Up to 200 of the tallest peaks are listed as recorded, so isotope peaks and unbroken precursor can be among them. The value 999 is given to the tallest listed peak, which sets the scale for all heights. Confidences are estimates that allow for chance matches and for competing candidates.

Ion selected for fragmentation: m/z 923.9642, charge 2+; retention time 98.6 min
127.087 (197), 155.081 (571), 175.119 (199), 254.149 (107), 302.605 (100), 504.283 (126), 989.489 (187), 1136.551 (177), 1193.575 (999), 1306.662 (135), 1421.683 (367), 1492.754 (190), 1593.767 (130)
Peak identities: y_1 175.119, y_4 504.283, y_9 989.489, y_10 1136.551, y_11 1193.575, y_12 1306.662, y_13 1421.683, y_14 1492.754, y_15 1593.767, b_2 155.081, b_3 254.149, a_2 127.087
Likeliest peptide: GPVTADLGFEEAGVTLDR 99%
Modifications: none
Molecular formula: C80H127N21O29
Mass error: +1.6 ppm
Share of listed intensity explained: 97%
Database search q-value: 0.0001

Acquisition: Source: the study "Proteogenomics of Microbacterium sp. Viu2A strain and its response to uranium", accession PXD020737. The sample comes from Microbacterium sp. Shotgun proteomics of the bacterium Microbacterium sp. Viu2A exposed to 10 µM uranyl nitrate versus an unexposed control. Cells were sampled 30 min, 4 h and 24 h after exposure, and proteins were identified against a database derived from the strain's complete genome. Experimental condition: strain: Viu2A. Proteins were digested with trypsin. Measured on Q Exactive HF.